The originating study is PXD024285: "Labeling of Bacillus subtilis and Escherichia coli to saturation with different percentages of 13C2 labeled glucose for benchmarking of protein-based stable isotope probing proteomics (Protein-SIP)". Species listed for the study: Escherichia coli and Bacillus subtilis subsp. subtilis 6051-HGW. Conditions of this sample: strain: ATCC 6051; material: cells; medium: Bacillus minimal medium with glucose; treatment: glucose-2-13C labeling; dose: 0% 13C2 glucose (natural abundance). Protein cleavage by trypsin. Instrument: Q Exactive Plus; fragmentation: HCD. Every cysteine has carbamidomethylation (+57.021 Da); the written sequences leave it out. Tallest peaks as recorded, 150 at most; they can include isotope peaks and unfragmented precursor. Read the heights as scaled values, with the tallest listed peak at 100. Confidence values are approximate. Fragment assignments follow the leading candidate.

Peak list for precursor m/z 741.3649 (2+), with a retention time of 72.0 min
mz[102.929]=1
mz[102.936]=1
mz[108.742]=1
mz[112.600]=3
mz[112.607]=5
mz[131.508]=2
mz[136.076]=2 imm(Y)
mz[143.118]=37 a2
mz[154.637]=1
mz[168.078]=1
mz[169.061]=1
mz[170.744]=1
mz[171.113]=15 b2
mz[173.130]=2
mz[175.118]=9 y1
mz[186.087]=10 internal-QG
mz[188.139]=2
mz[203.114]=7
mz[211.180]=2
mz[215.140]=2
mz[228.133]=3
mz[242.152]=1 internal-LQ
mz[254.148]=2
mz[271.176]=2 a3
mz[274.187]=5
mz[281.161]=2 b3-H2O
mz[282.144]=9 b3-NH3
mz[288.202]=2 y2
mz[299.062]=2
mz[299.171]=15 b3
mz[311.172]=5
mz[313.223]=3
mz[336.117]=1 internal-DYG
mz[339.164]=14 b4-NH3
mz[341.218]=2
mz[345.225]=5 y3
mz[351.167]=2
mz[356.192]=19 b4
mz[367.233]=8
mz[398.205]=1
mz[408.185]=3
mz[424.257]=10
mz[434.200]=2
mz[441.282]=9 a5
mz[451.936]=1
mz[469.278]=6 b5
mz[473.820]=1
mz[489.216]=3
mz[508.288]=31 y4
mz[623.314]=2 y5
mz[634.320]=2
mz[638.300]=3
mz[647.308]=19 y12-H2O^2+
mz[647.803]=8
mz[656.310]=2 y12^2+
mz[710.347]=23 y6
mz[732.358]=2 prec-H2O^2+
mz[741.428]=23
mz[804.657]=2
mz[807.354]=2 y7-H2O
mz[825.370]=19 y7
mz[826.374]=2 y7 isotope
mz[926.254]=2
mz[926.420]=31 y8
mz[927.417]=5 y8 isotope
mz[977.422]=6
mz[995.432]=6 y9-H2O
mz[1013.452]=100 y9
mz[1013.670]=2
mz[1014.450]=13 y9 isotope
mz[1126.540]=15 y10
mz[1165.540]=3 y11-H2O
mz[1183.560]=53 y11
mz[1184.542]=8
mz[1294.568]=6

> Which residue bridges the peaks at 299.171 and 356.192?
The residue mass of glycine (G) is 57.021, which matches the gap of 57.021.

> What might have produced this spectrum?
* GLQGLSTDSDYGLR	very strong, 99%

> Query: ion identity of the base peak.
Ion y9 is the peak at m/z 1013.452: the last 9 residues (STDSDYGLR), charge 1+.